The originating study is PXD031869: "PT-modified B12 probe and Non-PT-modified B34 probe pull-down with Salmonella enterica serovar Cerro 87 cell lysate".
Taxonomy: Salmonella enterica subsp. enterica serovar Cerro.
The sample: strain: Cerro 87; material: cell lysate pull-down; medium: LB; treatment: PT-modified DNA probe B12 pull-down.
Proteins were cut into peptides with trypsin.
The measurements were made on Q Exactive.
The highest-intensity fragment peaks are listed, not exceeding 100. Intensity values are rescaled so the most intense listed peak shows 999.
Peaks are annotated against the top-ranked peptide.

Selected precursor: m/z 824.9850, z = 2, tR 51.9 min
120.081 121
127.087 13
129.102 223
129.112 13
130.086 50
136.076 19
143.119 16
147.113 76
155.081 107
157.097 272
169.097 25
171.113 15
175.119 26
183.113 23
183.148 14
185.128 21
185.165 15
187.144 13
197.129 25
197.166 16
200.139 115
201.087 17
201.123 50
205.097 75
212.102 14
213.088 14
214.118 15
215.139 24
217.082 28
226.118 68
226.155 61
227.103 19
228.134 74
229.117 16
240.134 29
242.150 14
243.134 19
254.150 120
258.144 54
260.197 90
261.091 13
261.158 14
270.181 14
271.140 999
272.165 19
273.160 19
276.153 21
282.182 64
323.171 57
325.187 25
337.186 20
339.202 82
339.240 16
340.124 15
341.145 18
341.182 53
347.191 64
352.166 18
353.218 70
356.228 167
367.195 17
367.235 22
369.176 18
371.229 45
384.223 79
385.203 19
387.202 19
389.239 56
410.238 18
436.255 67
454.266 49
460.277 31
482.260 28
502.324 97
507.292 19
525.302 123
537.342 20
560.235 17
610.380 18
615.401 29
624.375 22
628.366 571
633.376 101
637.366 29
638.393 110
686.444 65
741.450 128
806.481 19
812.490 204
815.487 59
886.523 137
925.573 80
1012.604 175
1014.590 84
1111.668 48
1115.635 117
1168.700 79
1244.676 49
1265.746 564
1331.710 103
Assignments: 147.11 (y1 +K); 276.15 (y2 +E); 347.19 (y3 +A); 460.28 (y4 +L); 628.37 (y6 +PA); 741.45 (y7 +L); 812.49 (y8 +A); 925.57 (y9 +I); 1012.60 (y10 +S); 1111.67 (y11 +V); 1168.70 (y12 +G); 1265.75 (y13 +P); 633.38 (y13^2+); 157.10 (b2 +GV); 271.14 (b3 +N); 384.22 (b4 +L); 637.37 (b7 +PGV); 130.09 (y1-17); 258.14 (y2-18); 624.38 (y13-18^2+); 367.20 (b4-17); 129.10 (a2); 356.23 (a4); 127.09 (internal PG-28); 155.08 (internal PG); 169.10 (internal PA); 183.11 (internal SI-18); 185.13 (internal IA); 200.14 (internal NL-28); 201.09 (internal AE); 201.12 (internal SI); 214.12 (internal VN); 228.13 (internal NL); 254.15 (internal PGV); 282.18 (internal ALP); 325.19 (internal NLP); 341.18 (internal PGVS); 353.22 (internal ALPA); 367.24 (internal LPGV); 371.23 (internal VSIA); 454.27 (internal PGVSI); 482.26 (internal PALAE); 525.30 (internal PGVSIA)
Assignment: GVNLPGVSIALPALAEK
Reliability: firm
Next best: none in contention
PTMs: none | Elemental formula: C75H129N19O22 | Mass error: -0.3 ppm | Backbone bonds with an ion: 14 of 16 | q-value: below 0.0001 | Measured neutral mass: 1647.955 Da
Likely also present: FGISETQAEAILELK, charge 2, m/z 824.94; its peaks: 205.10 (b2); 260.20 (y2); 389.24 (y3); 502.32 (y4); 686.44 (y6); 815.49 (y7); 886.52 (y8); 1115.64 (y10); 1244.68 (y11); 1331.71 (y12)